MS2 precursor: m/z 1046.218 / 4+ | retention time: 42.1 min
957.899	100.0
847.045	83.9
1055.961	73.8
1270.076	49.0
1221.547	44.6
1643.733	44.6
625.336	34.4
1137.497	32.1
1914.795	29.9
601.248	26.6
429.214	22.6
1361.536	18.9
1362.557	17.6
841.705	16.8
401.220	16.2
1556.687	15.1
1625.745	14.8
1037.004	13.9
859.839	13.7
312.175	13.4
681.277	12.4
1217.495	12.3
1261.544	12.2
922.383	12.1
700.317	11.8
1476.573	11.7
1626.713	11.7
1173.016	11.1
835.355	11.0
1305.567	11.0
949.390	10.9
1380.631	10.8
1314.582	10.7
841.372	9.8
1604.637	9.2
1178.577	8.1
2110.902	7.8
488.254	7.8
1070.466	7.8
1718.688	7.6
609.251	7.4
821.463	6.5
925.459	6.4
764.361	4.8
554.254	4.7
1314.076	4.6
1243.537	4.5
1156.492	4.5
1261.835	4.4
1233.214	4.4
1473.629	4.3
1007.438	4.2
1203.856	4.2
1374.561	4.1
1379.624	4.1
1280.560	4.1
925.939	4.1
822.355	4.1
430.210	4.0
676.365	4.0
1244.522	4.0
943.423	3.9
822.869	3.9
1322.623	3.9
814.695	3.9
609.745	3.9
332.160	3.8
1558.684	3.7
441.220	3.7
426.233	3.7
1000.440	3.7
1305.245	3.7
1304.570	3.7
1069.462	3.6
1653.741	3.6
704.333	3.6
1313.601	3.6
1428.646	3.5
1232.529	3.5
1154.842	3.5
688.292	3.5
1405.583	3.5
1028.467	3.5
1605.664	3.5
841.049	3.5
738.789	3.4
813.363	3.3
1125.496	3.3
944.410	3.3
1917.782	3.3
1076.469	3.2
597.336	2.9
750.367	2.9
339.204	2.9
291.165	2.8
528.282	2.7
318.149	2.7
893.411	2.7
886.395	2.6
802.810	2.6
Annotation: y2 +HR (312.175) | y3 +E (441.220) | y4 +C[Carbamidomethyl] (601.248) | y5 +V (700.317) | y6 +W (886.395) | y7 +G (943.423) | y8 +G (1000.440) | y10 +C[Carbamidomethyl]G (1217.495) | y10^2 (609.251) | y12 +GS (1361.536) | y12^2 (681.277) | y13 +D (1476.573) | y13^2 (738.789) | y14 +Q (1604.637) | y14^2 (802.810) | y15 +N (1718.688) | y15^2 (859.839) | y17 +PV (1914.795) | y17^2 (957.899) | y18^2 +V (1007.438) | y19 +P (2110.902) | y19^2 (1055.961) | y20^2 +Y (1137.497) | y21^2 +A (1173.016) | y22^2 +P (1221.547) | y22^3 (814.695) | y23^2 +P (1270.076) | y23^3 (847.045) | b4 (401.220) | b5 +S (488.254) | b12 (1313.601) | b13 +D (1428.646) | b14 +Q (1556.687) | b15 +S (1643.733) | y17-NH3^2 (949.390) | y23-NH3^2 (1261.544) | y24-H2O^2 (1304.570) | b7-H2O (704.333) | b15-H2O (1625.745) | b15-NH3 (1626.713) | b15-H2O^2 (813.363) | b20-NH3^2 (1076.469) | int. VMS (318.149) | int. PAY (332.160) | int. PPAY (429.214) | int. PAYPV (528.282) | int. PVNQD (554.254) | int. PPAYPV (625.336)
Interpretation: AVVMSSFSFDNKDQSPPAYPVPVNQDGSC[Carbamidomethyl]GGGWVC[Carbamidomethyl]EHR (confidence 0.99)
Modified residues: carbamidomethylation on C29 and carbamidomethylation on C35; Chemical formula: C180H265N51O59S3; Calculated mass: 4180.8466 Da; Source protein: Alpha-amylase (NEZAVI_LOCUS2997, A0A9P0EBX9); Organism: Nezara viridula; Measured neutral mass: 4180.843 Da; Order taken from the database: A1-M4, S6-K12, P22-V23, G27-S28, C29-G30, H37-R38

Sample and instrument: Material from Nezara viridula was analysed. Sample details: material: salivary glands; sex and stage: mature female; extract: soluble protein extract, trypsin digest. Proteins were cut into peptides with trypsin. Mass spectrometer: Q Exactive Plus.